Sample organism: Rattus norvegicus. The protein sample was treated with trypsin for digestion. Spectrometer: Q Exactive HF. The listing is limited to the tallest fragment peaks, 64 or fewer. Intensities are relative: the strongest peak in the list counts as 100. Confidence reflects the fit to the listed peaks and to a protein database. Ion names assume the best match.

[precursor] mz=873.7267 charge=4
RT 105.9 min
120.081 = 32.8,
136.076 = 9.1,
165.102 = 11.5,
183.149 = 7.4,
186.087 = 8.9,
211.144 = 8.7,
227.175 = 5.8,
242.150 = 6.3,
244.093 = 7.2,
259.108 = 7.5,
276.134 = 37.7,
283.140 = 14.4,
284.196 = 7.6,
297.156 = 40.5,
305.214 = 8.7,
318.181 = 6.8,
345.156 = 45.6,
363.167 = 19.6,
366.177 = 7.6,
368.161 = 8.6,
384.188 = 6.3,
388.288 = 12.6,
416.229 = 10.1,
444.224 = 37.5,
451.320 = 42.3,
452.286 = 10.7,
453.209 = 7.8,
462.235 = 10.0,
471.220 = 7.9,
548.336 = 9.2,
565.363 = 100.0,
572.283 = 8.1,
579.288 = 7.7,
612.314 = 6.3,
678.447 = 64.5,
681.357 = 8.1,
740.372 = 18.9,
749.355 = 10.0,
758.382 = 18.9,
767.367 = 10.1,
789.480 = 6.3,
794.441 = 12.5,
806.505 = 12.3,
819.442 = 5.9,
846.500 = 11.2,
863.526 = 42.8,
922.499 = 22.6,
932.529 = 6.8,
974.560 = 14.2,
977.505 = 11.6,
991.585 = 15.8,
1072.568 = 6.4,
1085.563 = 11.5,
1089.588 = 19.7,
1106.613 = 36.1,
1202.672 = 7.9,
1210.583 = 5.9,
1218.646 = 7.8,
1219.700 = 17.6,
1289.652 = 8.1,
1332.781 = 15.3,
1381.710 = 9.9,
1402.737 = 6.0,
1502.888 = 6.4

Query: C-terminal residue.
The residue is lysine (K).

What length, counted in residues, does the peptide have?
29 residues.

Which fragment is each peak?
imm F = 120.08; imm Y = 136.08; internal-PL-CO = 183.15; internal-GQ = 186.09; internal-PL = 211.14; internal-LL = 227.18; internal-LQ = 242.15; internal-DQ = 244.09; b2-NH3 = 259.11; b2 = 276.13; internal-QPG = 283.14; internal-GIL = 284.20; internal-PAQ = 297.16; tag ion = 305.21; internal-FGI = 318.18; b3-H2O = 345.16; b3 = 363.17; internal-YFG = 368.16; internal-PGQT = 384.19; b4-H2O = 444.22; y1 = 451.32; internal-PLLQ = 452.29; b4 = 462.24; internal-PGQTS = 471.22; y2-NH3 = 548.34; y2 = 565.36; internal-PAQPGQ = 579.29; b6-H2O = 612.31; y3 = 678.45; b7-H2O = 740.37; b7 = 758.38; y4-NH3 = 789.48; y4 = 806.51; y5-NH3 = 846.50; y5 = 863.53; y6-NH3 = 974.56; y6 = 991.59; y7-NH3 = 1089.59; y7 = 1106.61; y8-NH3 = 1202.67; b12-H2O = 1210.58; y8 = 1219.70; y9 = 1332.78; y11 = 1502.89

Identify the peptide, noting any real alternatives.
FQSVPAQPGQTSPLLQYFGILLDQGQLNK(+304.21)
Conf.: near certain